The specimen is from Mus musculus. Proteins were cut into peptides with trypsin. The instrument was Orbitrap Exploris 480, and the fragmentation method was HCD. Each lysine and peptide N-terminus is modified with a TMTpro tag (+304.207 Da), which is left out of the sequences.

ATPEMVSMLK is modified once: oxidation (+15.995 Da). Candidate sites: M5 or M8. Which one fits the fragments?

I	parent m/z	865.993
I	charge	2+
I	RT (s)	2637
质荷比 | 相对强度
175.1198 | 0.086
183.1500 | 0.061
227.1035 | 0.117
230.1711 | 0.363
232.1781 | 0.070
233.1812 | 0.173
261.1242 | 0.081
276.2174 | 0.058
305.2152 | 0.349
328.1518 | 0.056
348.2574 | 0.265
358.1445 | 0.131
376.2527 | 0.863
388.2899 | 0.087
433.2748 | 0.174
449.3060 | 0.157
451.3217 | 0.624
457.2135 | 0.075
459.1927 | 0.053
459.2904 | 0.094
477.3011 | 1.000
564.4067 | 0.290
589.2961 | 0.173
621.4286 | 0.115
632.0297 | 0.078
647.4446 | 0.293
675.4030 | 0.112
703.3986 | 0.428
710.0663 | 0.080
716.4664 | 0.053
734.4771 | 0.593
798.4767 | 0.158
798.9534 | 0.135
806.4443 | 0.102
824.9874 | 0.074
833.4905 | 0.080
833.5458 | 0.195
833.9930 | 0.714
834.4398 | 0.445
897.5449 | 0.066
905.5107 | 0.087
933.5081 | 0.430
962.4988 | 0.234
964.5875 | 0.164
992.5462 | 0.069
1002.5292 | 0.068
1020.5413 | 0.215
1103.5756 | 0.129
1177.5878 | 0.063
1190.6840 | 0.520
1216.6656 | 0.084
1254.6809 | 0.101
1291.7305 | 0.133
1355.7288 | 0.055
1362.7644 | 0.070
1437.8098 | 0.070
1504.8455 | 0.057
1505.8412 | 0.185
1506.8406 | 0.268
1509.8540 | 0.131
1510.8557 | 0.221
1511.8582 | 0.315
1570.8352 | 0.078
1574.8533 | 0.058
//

When tested against b5 at 834.4398, b6 at 933.5081 and b7 at 1020.5413, the placement at M8 holds and the placement at M5 does not. Localized to M8: ATPEMVSM(+15.99)LK.

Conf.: 99%
Peaks accounted for:
ion	m/z
y1	451.3217
y2	564.4067
y4	798.4767
y5	897.5449
y8	1254.6809
y9	1355.7288
b1	376.2527
b2	477.3011
b4	703.3986
b5	834.4398
b6	933.5081
b7	1020.5413
y3-CH4SO	647.4446
y4-CH4SO	734.4771
y5-CH4SO	833.5458
y6-CH4SO	964.5875
y8-CH4SO	1190.6840
y9-CH4SO	1291.7305
b2-H2O	459.2904
b7-H2O	1002.5292
b8-CH4SO	1103.5756
b9-CH4SO	1216.6656
a1	348.2574
a2	449.3060
a4	675.4030
a5	806.4443
a6	905.5107
a7	992.5462
prec-CH4SO++	833.9930
int PE	227.1035
int TPE	328.1518
int PEM	358.1445
int PEMV	457.2135
int TPEM	459.1927
cleaved tag	305.2152